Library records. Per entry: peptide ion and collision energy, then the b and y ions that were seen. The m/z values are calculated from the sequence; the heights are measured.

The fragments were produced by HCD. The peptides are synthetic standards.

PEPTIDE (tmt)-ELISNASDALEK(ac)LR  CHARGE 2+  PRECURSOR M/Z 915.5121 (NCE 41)
359.213   100 b1
472.297   60 b2
771.472   52 y6
175.119   37 y1
585.381   25 b3
458.309   22 y3
672.413   12 b4
1059.552   12 b8
1245.643   12 y11
786.456   11 b5
288.203   6 y2
857.493   6 b6
1130.589   6 b9
587.351   4 y4
700.435   4 y5
973.531   4 y8
1044.568   4 y9
1358.727   4 y12
1471.812   4 y13
886.499   3 y7
1158.611   3 y10
944.525   2 b7
1243.673   2 b10
1372.716   2 b11

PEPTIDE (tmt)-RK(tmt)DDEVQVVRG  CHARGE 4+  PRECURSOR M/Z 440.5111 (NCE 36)
325.199   100 b4+++
286.857   62 b3+++
368.213   32 b5+++
430.277   26 y4
558.336   23 y5
443.922   18 b7+++
786.447   18 y7
331.209   13 y3
551.816   12 b5++
901.474   11 y8
665.380   10 b7++
487.295   9 b4++
657.404   8 y6
601.351   7 b6++
401.236   6 b6+++
232.140   4 y2
714.914   4 b8++
429.782   3 b3++
476.945   3 b8+++

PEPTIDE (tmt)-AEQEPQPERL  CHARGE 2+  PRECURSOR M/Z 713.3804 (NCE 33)
687.351   100 b4
739.410   86 y6
647.833   39 b9++
912.462   33 b6
430.250   31 b2
288.203   28 y2
301.207   23 b1
558.308   17 b3
514.298   15 y4
996.511   11 y8
1125.553   9 y9
1138.558   7 b8
868.452   5 y7
784.404   4 b5
417.246   1 y3
642.357   1 y5

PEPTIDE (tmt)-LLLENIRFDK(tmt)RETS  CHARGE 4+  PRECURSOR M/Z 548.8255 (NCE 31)
425.253   100 y5++
672.398   70 b9++
498.946   36 y10+++
698.465   18 b4
456.338   17 b2
569.422   15 b3
556.301   13 y7++
343.254   7 b1
460.931   4 y9+++
617.349   4 y13+++
106.050   3 y1
812.508   3 b5
207.098   2 y2
482.767   2 y6++
541.350   2 b7++
579.655   2 y12+++
925.520   2 y13++

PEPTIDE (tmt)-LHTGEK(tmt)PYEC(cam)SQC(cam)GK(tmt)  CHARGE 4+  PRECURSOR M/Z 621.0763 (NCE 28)
593.328   100 y3
433.297   73 y2
562.845   59 b6++
558.629   31 b10+++
757.424   27 b9++
505.285   23 b9+++
630.326   23 b12+++
376.276   22 y1
297.168   16 y3++
587.640   13 b11+++
880.956   13 b11++
837.440   12 b10++
944.985   12 b12++
692.903   10 b8++
721.386   9 y4
480.313   7 b2
808.418   7 y5
462.271   5 b8+++
683.669   5 b13+++
343.254   4 b1
361.197   4 y4++
375.566   4 b6+++
679.308   4 y9++
384.216   3 b5++
968.449   3 y6
407.917   2 b7+++
484.728   2 y6++

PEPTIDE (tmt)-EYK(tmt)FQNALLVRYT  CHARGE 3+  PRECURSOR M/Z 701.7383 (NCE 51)
634.856   100 b6++
359.213   91 b1
440.271   54 b3++
577.834   51 b5++
539.306   39 y9++
522.276   24 b2
670.374   24 b7++
513.805   23 b4++
283.129   11 y2
651.382   10 y5
835.504   10 y7
439.230   9 y3
612.840   9 y10++
120.066   8 y1
538.298   8 y4
726.916   6 b8++
764.466   6 y6
949.547   6 y8
1026.602   5 b4
1224.674   5 y10

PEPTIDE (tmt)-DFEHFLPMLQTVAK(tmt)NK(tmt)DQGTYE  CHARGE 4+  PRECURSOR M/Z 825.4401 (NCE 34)
379.687   100 b4++
453.221   40 b5++
621.308   38 b3
1141.117   29 y16++
758.367   28 b4
509.763   15 b6++
905.435   14 b5
970.528   13 y13++
906.499   10 y12++
1018.520   10 b6
1027.070   10 y14++
806.441   6 y10++
1092.590   6 y15++
345.197   4 b1
855.975   4 y11++
492.266   3 b2
558.290   3 b7++
761.080   3 y16+++
1183.579   3 y8
1197.659   3 y17++
311.124   2 y2
623.810   2 b8++
770.922   2 y9++
901.503   1 b17+++
1069.536   1 y7

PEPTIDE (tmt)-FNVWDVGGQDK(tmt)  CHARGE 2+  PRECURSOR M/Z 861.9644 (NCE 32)
376.276   100 y1
891.456   95 b5
832.473   74 y6
491.282   66 b2
733.404   57 y5
590.350   55 b3
377.239   35 b1
1133.579   34 y8
947.500   32 y7
1347.653   26 b10
990.525   21 b6
776.429   20 b4
676.383   16 y4
1346.690   14 y10
1232.647   13 y9
1047.546   8 b7
619.361   7 y3
1104.568   4 b8

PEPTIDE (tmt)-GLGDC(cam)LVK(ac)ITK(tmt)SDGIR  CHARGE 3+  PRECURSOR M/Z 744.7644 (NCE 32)
944.534   100 b13++
345.224   75 y3
572.324   30 b4
830.984   29 y12++
175.119   19 y1
845.439   14 b6
1029.587   12 b15++
917.009   10 y14++
973.551   10 y15++
732.355   9 b5
843.505   9 b11++
1005.589   8 y7
1118.673   8 y8
1114.613   7 b8
547.283   6 y5
559.840   6 y8++
694.427   6 y10++
557.810   5 b8++

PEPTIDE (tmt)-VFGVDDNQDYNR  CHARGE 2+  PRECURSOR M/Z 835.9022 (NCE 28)
452.225   100 y3
809.354   100 y6
329.239   83 b1
862.451   83 b6
747.424   67 b5
924.381   50 y7
1219.579   50 b9
1342.566   50 y11
175.119   33 y1
476.307   33 b2
632.397   17 b4
1195.497   17 y10

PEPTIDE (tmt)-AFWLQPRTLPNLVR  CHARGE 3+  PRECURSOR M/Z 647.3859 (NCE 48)
448.276   100 b2
175.119   99 y1
301.207   63 b1
634.355   58 b3
598.367   29 y5
747.439   24 b4
875.498   15 b5
615.353   10 b8++
777.443   10 b11++
812.499   10 y7
671.895   9 b9++
711.451   8 y6
274.187   7 y2
387.271   7 y3
564.829   7 b7++
501.314   4 y4
533.330   4 y9++
720.422   4 b10++
972.550   2 b6

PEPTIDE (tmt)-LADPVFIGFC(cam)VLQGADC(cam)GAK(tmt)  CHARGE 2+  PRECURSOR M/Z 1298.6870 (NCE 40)
529.318   100 b3
664.365   24 y4
343.254   21 b1
907.451   21 y7
376.276   18 y1
872.508   17 b6
414.291   16 b2
725.440   15 b5
1148.593   9 y9
504.334   8 y3
626.371   8 b4
1611.782   8 y13
779.392   7 y5
985.592   7 b7
1035.509   6 y8
447.313   5 y2
850.429   5 y6
1042.613   5 b8
1407.692   4 y11
1349.713   3 b10
1189.682   2 b9
1247.661   2 y10

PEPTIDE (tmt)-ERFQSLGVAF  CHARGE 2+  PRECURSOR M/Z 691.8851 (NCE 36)
524.293   100 b7++
573.827   55 b8++
1047.578   53 b7
609.346   28 b9++
166.086   26 y1
237.123   18 y2
1146.647   12 b8
439.240   11 b5++
495.782   11 b6++
877.473   6 b5
990.557   6 b6
1024.557   4 y9
359.213   3 b1
515.314   3 b2
662.382   3 b3
790.441   3 b4
1217.684   3 b9

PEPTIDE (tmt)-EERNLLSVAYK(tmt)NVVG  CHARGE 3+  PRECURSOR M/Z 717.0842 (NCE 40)
536.303   100 b7++
621.356   89 b9++
322.682   56 b3++
379.703   55 b4++
585.838   47 b8++
359.213   40 b1
702.888   38 b10++
436.245   37 b5++
492.787   37 b6++
488.255   33 b2
938.538   28 b12++
745.477   25 y5
644.357   19 b3
896.020   19 y14++
908.540   19 y6
979.577   18 y7
1241.705   17 b9
871.484   12 b5
984.568   11 b6
758.399   10 b4
1170.668   10 b8
881.517   8 b11++
988.073   8 b13++
1165.678   7 y9